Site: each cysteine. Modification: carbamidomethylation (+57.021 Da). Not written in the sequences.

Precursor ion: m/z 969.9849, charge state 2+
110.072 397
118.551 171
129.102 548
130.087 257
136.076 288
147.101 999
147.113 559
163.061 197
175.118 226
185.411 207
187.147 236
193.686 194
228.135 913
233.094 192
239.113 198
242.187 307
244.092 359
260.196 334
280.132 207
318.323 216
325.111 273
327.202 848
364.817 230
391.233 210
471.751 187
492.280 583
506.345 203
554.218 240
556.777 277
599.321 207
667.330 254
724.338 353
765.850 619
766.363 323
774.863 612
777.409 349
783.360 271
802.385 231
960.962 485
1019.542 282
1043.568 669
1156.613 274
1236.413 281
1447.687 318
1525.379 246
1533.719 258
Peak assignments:
110.072 → immonium H
129.102 → y1-18
130.087 → y1-17
147.113 → y1
242.187 → y2-18
260.196 → y2
391.233 → y3
492.280 → y4
724.338 → b13(2+)
765.850 → b14-18(2+)
766.363 → b14-17(2+)
774.863 → b14(2+)
777.409 → y7
783.360 → b7
960.962 → p-18(2+)
1019.542 → y9
1156.613 → y10
1447.687 → b13
Call: SSLEQHTHIEGLDTMLK (high)
PTMs: none; Chemical formula: C82H135N23O29S; Precursor mass error: +1.8 ppm; Matched intensity: 44%; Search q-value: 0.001; Stretches of unproven order: S1-T7, I9-E10, G11-D13

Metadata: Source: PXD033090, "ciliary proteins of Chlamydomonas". Taxon: Chlamydomonas reinhardtii. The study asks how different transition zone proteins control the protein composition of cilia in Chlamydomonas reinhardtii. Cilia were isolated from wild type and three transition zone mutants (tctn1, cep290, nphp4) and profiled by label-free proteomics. Proteins were subjected to digestion with trypsin. Instrument and fragmentation method: Q Exactive HF, HCD.